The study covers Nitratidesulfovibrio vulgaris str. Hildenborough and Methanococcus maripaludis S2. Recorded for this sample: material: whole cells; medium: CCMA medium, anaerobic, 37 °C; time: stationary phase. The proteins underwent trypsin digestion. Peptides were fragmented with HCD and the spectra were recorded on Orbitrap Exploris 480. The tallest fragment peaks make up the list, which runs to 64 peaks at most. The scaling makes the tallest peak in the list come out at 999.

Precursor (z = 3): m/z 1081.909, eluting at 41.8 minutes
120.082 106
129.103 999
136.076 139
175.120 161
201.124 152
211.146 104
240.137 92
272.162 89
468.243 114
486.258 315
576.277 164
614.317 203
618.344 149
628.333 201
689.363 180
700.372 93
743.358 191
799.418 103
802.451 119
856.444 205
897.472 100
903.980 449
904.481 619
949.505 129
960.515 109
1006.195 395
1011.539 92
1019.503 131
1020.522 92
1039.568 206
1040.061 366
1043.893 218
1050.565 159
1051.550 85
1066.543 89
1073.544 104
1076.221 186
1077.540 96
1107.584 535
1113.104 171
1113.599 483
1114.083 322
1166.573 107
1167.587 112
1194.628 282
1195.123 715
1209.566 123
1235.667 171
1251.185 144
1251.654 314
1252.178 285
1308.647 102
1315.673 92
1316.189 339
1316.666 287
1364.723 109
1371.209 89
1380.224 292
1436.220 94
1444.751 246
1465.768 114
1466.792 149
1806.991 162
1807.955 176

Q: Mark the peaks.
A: 175.120 -> y1, 576.277 -> y5, 689.363 -> y6, 802.451 -> y7, 949.505 -> y8, 1050.565 -> y9, 1107.584 -> y10, 1235.667 -> y11, 618.344 -> y11²⁺, 1364.723 -> y12, 1465.768 -> y13, 903.980 -> y16²⁺, 960.515 -> y17²⁺, 1039.568 -> y19²⁺, 1113.104 -> y20²⁺, 1194.628 -> y21²⁺, 1315.673 -> y23²⁺, 486.258 -> b4, 614.317 -> b5, 743.358 -> b6, 856.444 -> b7, 1019.503 -> b8, 1166.573 -> b9, 1371.209 -> y24-NH3²⁺, 468.243 -> b4-H2O, 201.124 -> a2, 1076.221 -> prec-NH3³⁺, 272.162 -> GTL internal, 700.372 -> PLMTEK internal, 120.082 -> imm F, 136.076 -> imm Y, 904.481 -> y16²⁺ M+1, 1040.061 -> y19²⁺ M+1, 1195.123 -> y21²⁺ M+1

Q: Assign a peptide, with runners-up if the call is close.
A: DIKEQEIYFGTLPLMTEKGTFIINGTER (90%)

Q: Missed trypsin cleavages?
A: 2: after K3 and K18.

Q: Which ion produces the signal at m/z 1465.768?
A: m/z 1465.768 represents y13, namely the last 13 residues (TEKGTFIINGTER), charge 1+.